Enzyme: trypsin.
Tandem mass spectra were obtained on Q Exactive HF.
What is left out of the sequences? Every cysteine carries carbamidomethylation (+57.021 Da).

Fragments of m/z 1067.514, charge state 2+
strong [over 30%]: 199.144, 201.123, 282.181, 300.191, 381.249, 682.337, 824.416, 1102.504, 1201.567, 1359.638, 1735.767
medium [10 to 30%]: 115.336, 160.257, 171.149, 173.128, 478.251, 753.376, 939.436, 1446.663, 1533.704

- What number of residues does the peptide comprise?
  The peptide has 21 residues.

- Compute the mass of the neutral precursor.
  2133.013 Da, from (m/z − 1.00728) × 2.

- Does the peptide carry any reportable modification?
  No, nothing to report.

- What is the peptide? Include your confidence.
  * VVTVSDSSGTVYDAAGFTTEK - 99%

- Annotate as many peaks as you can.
  171.149 → a2
173.128 → internal VT-CO
199.144 → b2
201.123 → internal VT
282.181 → b3-H2O
300.191 → b3
381.249 → b4-H2O
478.251 → y4
682.337 → y6
753.376 → y7
824.416 → y8
939.436 → y9
1102.504 → y10
1201.567 → y11
1359.638 → y13
1446.663 → y14
1533.704 → y15
1735.767 → y17

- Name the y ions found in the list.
  y4, y6, y7, y8, y9, y10, y11, y13, y14, y15 and y17.

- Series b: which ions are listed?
  b2 and b3.

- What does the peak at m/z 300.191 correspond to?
  The peak at m/z 300.191 is the ion b3, which here means the first 3 residues (VVT), charge 1+.

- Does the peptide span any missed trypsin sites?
  No missed cleavages.